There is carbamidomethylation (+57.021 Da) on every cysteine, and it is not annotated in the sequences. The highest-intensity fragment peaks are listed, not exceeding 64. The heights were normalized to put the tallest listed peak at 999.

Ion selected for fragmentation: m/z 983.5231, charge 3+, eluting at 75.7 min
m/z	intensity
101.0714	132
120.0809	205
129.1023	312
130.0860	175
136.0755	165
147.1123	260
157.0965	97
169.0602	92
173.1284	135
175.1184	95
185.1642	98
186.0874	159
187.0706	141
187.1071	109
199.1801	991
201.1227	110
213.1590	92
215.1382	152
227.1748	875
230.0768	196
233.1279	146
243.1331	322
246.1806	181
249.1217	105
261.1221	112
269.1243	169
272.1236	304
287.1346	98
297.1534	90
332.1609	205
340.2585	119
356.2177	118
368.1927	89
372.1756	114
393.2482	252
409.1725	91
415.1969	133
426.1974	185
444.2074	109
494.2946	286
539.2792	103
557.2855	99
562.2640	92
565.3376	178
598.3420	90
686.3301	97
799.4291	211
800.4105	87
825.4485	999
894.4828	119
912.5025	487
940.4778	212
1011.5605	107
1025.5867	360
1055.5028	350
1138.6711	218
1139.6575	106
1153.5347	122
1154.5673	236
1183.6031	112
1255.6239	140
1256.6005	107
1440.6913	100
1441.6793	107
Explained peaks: {"101.07": "imm Q", "120.08": "imm F", "129.10": "y1-H2O", "130.09": "y1-NH3", "136.08": "imm Y", "147.11": "y1", "157.10": "internal-VG", "169.06": "internal-EG-H2O", "173.13": "internal-TV-CO", "185.16": "internal-LV-CO", "186.09": "internal-GQ", "187.07": "internal-EG", "199.18": "a2", "201.12": "internal-TV", "213.16": "internal-LV", "215.14": "internal-LE-CO", "227.17": "b2", "233.13": "internal-PY-CO", "243.13": "internal-LE", "246.18": "y2", "249.12": "internal-TF", "261.12": "internal-PY", "269.12": "internal-GQT-H2O", "272.12": "internal-VGD", "287.13": "internal-GQT", "332.16": "internal-PYA", "340.26": "b3", "356.22": "internal-ILE", "372.18": "internal-LEE", "393.25": "y3", "444.21": "internal-EEGK", "494.29": "y4", "565.34": "y5", "598.34": "b5", "825.45": "y7", "894.48": "b8-H2O", "912.50": "b8", "940.48": "y8", "1025.59": "b9", "1055.50": "y9", "1138.67": "b10", "1154.57": "y10", "1183.60": "b22-H2O++", "1255.62": "y11", "1440.69": "y13"}
Best candidate: IILEEGKEILVGDVGQTVDDPYATFVK
P(correct): 0.99
Lower-ranked matches: none found
Modifications: none
Elemental formula: C134H214N30O44
Theoretical neutral mass: 2947.5430 Da
Error: +1.5 ppm
Matched intensity: 82%
Bonds covered: 17 of 26
Protein: Cofilin-1 (CFL1, P23528)
Location: 47-73
Taxon: Homo sapiens
Observed mass: 2947.547 Da

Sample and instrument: The biological source of the sample is Homo sapiens. Experimental condition: strain: SW480; material: cells; extract: cytoplasmic fraction; treatment: KP772; method: shotgun LC-MS/MS, Q Exactive. Acquired with HCD fragmentation.